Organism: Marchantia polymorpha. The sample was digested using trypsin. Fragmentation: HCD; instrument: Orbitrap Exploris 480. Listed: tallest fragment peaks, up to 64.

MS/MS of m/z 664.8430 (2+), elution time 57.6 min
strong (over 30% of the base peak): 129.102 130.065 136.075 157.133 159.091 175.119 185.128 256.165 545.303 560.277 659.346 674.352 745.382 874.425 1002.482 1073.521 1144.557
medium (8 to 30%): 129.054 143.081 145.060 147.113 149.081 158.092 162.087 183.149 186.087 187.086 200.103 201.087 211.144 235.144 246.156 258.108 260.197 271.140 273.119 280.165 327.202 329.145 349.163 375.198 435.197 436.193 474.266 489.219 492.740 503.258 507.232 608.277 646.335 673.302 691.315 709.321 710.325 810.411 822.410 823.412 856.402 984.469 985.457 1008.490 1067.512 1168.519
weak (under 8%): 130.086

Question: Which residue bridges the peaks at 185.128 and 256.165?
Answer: The gap is 71.037, which matches alanine (A), residue mass 71.037.

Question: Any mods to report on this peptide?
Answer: Nope.

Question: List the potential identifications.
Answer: {"ALAAQEAEAVAER": "99%"}

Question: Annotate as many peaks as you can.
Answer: 874.43 [y8] | 185.13 [b2] | 745.38 [y7] | 157.13 [a2] | 256.17 [b3] | 1002.48 [y9] | 1073.52 [y10] | 1144.56 [y11] | 545.30 [y5] | 175.12 [y1] | 674.35 [y6] | 985.46 [y9-NH3] | 375.20 [y3] | 200.10 [AQ internal] | 492.74 [y9-H2O^2] | 327.20 [b4] | 271.14 [AAQ internal] | 474.27 [y4] | 143.08 [AA internal] | 984.47 [y9-H2O] | 329.15 [AQE internal] | 258.11 [QE internal] | 201.09 [EA internal] | 158.09 [y1-NH3] | 1008.49 [b11-NH3]

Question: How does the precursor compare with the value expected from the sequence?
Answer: Theoretical m/z 664.8439; mass error -1.3 ppm.

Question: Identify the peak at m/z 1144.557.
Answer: m/z 1144.557: y11, the last 11 residues (AAQEAEAVAER), charge 1+.

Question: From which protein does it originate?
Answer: NAD(P)-binding domain-containing protein (AXG93_1712s1040, A0A176W156), residues 1060 to 1072 (not unique: other genes encoding it, 1).